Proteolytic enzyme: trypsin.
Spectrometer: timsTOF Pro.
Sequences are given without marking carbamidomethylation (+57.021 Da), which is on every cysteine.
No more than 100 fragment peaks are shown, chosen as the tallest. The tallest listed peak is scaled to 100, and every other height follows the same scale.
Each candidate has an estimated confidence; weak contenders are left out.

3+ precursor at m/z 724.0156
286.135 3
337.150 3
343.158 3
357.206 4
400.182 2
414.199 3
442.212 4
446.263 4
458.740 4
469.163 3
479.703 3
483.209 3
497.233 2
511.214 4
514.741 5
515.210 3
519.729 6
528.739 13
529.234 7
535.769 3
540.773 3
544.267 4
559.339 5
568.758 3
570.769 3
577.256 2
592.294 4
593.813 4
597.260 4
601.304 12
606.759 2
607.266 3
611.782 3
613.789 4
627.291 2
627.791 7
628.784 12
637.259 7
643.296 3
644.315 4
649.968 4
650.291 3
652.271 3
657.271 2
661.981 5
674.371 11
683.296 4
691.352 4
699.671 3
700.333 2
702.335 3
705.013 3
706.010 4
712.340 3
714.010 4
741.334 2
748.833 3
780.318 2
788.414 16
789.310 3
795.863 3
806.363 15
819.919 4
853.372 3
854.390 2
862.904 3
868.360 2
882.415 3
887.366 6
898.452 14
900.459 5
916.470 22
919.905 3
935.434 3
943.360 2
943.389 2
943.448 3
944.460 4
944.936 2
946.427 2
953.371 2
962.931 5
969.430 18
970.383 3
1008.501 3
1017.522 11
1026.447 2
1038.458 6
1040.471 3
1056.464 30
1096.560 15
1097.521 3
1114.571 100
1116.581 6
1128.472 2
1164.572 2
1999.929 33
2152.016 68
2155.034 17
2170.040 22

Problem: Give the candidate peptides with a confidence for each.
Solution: GLNDDKYYSPTQNDLAEVK
How sure: high

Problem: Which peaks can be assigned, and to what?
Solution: 343.158 -> int. LND, 400.182 -> b4, 414.199 -> int. SPTQ, 446.263 -> y4, 458.740 -> y8^2, 515.210 -> b5, 519.729 -> b9-H2O^2, 528.739 -> b9^2, 559.339 -> y5, 577.256 -> b10^2, 592.294 -> y11-H2O^2, 601.304 -> y11^2, 627.791 -> b11^2, 643.296 -> b6, 674.371 -> y6, 683.296 -> b12-NH3^2, 748.833 -> b13^2, 788.414 -> y7, 806.363 -> b7, 854.390 -> b15-NH3^2, 862.904 -> b15^2, 898.452 -> y8-H2O, 916.470 -> y8, 943.448 -> y16^2, 962.931 -> b17^2, 969.430 -> b8, 1017.522 -> y9, 1038.458 -> b9-H2O, 1056.464 -> b9, 1096.560 -> y10-H2O, 1114.571 -> y10, 1999.929 -> y17, 2170.040 -> precursor

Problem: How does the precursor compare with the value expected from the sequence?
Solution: The calculated m/z comes out at 724.0148, for an error of +1.1 ppm.